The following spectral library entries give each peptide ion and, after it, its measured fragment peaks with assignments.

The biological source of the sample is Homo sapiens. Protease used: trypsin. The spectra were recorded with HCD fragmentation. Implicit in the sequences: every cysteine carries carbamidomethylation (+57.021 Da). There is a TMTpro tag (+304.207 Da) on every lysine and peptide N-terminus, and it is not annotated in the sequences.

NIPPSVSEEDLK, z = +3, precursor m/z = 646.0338
110.071 | 46
136.075 | 7
156.077 | 9
175.119 | 18
189.086 | 6
195.076 | 11
212.102 | 10
217.082 | 11
232.140 | 16
264.134 | 13 int(PPS-H2O)
282.145 | 6 int(PPS)
293.077 | 10
305.215 | 11 tag ion
310.103 | 8
315.201 | 10
404.284 | 10
419.258 | 40 b1+
434.257 | 13
436.193 | 6
450.234 | 7
451.320 | 62 y1+
504.347 | 18 a2+
532.341 | 100 b2+
547.341 | 26
560.277 | 10
564.404 | 21 y2+
617.361 | 8
660.425 | 16
679.431 | 18 y3+
717.447 | 14
730.444 | 6
734.285 | 8
795.468 | 11 b5-H2O+
800.484 | 8
808.474 | 8 y4+
813.476 | 10 b5+
818.492 | 7
827.495 | 79
920.388 | 6
964.556 | 18
Confidence: 0.99

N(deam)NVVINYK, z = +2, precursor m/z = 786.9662
110.071 | 3
214.118 | 5 int(NV)
230.171 | 17
232.178 | 5
233.181 | 10
305.215 | 21 tag ion
313.187 | 6 int(NVV)
323.225 | 9
348.258 | 5
388.288 | 7
420.242 | 100 b1+
451.321 | 33 y1+
534.284 | 30 b2+
605.357 | 18 a3+
614.383 | 32 y2+
633.353 | 41 b3+
704.428 | 14 a4+
711.402 | 6 y3-NH3+
728.425 | 51 y3+
732.420 | 58 b4+
778.452 | 7 prec-NH3++
817.512 | 5 a5+
841.510 | 35 y4+
845.505 | 33 b5+
940.578 | 19 y5+
959.548 | 22 b6+
1039.645 | 6 y6+
1094.612 | 4 a7+
1122.612 | 8 b7+
1136.667 | 4 y7-NH3+
1153.688 | 21 y7+
1268.721 | 7
1394.767 | 6
1400.785 | 5
1410.798 | 7
1411.793 | 17
1412.790 | 26
1415.798 | 12
1416.803 | 13
1417.804 | 17
Confidence: 0.99

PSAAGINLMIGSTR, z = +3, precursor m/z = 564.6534
110.071 | 5
120.081 | 10
143.118 | 9 int(GI-CO)
158.092 | 5 y1-NH3+
171.113 | 4 int(GI)
175.119 | 14 y1+
200.139 | 9 int(IN-CO)
217.137 | 7
228.134 | 10 int(IN)
230.171 | 4
258.157 | 4 y2-H2O+
259.140 | 4 y2-NH3+
285.156 | 4 int(GIN)
305.216 | 8 tag ion
316.191 | 7
344.702 | 8
403.193 | 5 y4-NH3+
419.259 | 9
420.220 | 32 y4+
451.321 | 10
452.285 | 5
471.290 | 5 b2-H2O+
489.301 | 10 b2+
514.807 | 7
532.343 | 6 a3+
533.303 | 38 y5+
542.326 | 4 b3-H2O+
560.337 | 33 b3+
562.314 | 4
597.408 | 6
631.374 | 24 b4+
664.344 | 41 y6+
688.396 | 100 b5+
773.485 | 5 a6+
777.428 | 14 y7+
801.479 | 13 b6+
874.445 | 5 y8-NH3+
891.471 | 29 y8+
902.438 | 4
915.523 | 18 b7+
Confidence: 0.99

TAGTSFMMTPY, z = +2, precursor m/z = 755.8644
110.071 | 10
120.081 | 50 Imm-F
124.087 | 8
136.075 | 6 Imm-Y
171.113 | 5
175.118 | 6
230.171 | 5
279.133 | 100 y2+
305.215 | 8 tag ion
343.694 | 16
352.698 | 7
380.181 | 6 y3+
406.263 | 10 b1+
419.259 | 5
449.305 | 6 a2+
477.299 | 9 b2+
479.769 | 5
508.280 | 9
518.325 | 6
520.275 | 5
534.322 | 8 b3+
592.325 | 8
593.327 | 35
621.323 | 8
635.368 | 13 b4+
676.398 | 6
677.397 | 24
683.336 | 6
704.391 | 38 b5-H2O+
722.400 | 41 b5+
728.394 | 42
738.379 | 9
747.442 | 5
807.458 | 5
841.474 | 18 a6+
851.457 | 15 b6-H2O+
869.468 | 53 b6+
972.512 | 6 a7+
1000.508 | 33 b7+
1131.551 | 8 b8+
Confidence: 0.99

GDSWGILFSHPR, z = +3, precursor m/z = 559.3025
110.071 | 100 Imm-H
120.081 | 77 Imm-F
136.076 | 34
159.092 | 67 Imm-W
173.128 | 23
175.071 | 18 int(DS-CO)
175.119 | 39 y1+
201.123 | 51
203.066 | 21 int(DS)
216.098 | 21
229.118 | 72
230.172 | 19
255.145 | 22 y2-NH3+
271.164 | 16
272.171 | 54 y2+
305.216 | 49 tag ion
313.115 | 16
344.145 | 22
390.306 | 19
391.308 | 24
418.300 | 79
451.321 | 42
477.264 | 30 b2+
496.262 | 44 y4+
519.349 | 41
531.384 | 24
549.285 | 16
564.297 | 39 b3+
618.417 | 25
643.330 | 72 y5+
644.470 | 23
648.352 | 16
678.337 | 31
687.438 | 16
715.503 | 20
756.412 | 62 y6+
774.470 | 26
807.396 | 95 b5+
920.479 | 19 b6+
926.518 | 27 y8+
Confidence: 0.99